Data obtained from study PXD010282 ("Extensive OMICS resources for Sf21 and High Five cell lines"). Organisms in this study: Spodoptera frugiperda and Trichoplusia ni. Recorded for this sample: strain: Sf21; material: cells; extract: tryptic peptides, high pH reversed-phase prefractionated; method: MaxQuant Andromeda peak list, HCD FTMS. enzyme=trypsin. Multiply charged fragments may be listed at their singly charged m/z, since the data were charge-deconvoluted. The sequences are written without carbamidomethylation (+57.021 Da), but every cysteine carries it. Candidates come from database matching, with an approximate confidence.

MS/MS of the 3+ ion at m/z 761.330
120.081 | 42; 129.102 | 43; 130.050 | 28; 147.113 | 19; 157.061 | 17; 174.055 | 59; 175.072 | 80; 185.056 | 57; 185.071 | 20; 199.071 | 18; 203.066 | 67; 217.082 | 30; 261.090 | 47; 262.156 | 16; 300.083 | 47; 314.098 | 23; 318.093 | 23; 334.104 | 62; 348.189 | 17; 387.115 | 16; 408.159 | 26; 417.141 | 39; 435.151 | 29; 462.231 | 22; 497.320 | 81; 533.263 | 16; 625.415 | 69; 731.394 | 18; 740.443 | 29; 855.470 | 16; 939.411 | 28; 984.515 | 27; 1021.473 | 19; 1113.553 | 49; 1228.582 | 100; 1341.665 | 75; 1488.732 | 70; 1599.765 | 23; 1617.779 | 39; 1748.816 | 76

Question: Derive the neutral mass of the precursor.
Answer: The expression (m/z − 1.00728) × 3 evaluates to 2280.968 Da.

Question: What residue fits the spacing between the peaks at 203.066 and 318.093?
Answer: The spacing of 115.027 matches aspartate (D), whose residue mass is 115.027.

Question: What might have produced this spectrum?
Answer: DSDSEMEFLDEEDDKPRPK [0.99]

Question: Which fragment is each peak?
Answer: y1 (147.113), y4 (497.320), y5 (625.415), y6 (740.443), y7 (855.470), y8 (984.515), y9 (1113.553), y10 (1228.582), y11 (1341.665), y12 (1488.732), y13 (1617.779), y14 (1748.816), b2 (203.066), b3 (318.093), y1-H2O (129.102), y13-H2O (1599.765), b2-H2O (185.056), b3-H2O (300.083), b4-H2O (387.115), a2 (175.072), int SE-H2O (199.071), int SE (217.082), int EM (261.090), int MEF (408.159), immonium F (120.081)

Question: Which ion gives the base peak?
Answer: At m/z 1228.582 the ion is y10, which denotes the last 10 residues (DEEDDKPRPK), charge 1+.